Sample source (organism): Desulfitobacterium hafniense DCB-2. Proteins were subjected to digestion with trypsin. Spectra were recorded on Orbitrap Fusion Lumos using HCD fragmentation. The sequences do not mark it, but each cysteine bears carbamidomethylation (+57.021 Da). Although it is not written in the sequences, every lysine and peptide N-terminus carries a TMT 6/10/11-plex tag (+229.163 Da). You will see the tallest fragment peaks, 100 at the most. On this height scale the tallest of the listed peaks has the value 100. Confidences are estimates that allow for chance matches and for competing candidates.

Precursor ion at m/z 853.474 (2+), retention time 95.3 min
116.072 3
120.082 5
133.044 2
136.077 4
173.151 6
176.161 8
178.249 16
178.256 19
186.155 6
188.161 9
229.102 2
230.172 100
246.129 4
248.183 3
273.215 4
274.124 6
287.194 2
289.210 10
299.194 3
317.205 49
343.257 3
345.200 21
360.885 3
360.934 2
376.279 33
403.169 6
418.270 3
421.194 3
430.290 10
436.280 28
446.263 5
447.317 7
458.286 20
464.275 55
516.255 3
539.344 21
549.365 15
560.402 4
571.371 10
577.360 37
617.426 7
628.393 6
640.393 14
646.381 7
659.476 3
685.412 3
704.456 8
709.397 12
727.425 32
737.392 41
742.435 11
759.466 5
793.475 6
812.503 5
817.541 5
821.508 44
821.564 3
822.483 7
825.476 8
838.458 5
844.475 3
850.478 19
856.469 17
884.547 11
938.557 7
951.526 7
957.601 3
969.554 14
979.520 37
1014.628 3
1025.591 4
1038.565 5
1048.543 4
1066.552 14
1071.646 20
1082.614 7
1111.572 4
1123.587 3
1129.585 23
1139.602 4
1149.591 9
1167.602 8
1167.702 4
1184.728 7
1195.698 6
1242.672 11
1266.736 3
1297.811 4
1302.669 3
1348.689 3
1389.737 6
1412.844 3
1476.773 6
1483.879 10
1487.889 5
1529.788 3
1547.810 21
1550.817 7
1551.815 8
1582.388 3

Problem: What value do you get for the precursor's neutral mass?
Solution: The expression (m/z − 1.00728) × 2 evaluates to 1704.933 Da.

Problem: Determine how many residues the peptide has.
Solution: It contains 10 residues.

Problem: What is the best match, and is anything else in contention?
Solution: SFICLESTYK - 0.99

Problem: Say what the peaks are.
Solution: [(120.082, "imm. F"), (133.044, "imm. C(cam)"), (136.077, "imm. Y"), (230.172, "cleaved tag"), (246.129, "internal IC-28"), (274.124, "internal IC"), (289.210, "a1"), (317.205, "b1"), (376.279, "y1"), (403.169, "internal CLE"), (421.194, "internal FIC"), (436.280, "a2"), (446.263, "b2-18"), (464.275, "b2"), (516.255, "internal ICLE"), (539.344, "y2"), (549.365, "a3"), (577.360, "b3"), (640.393, "y3"), (709.397, "a4"), (727.425, "y4"), (737.392, "b4"), (822.483, "a5"), (838.458, "y5-18"), (844.475, "precursor-18(2+)"), (850.478, "b5"), (856.469, "y5"), (951.526, "a6"), (969.554, "y6"), (979.520, "b6"), (1038.565, "a7"), (1048.543, "b7-18"), (1066.552, "b7"), (1111.572, "y7-18"), (1129.585, "y7"), (1139.602, "a8"), (1149.591, "b8-18"), (1167.602, "b8"), (1242.672, "y8"), (1389.737, "y9")]

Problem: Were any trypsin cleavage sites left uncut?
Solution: No.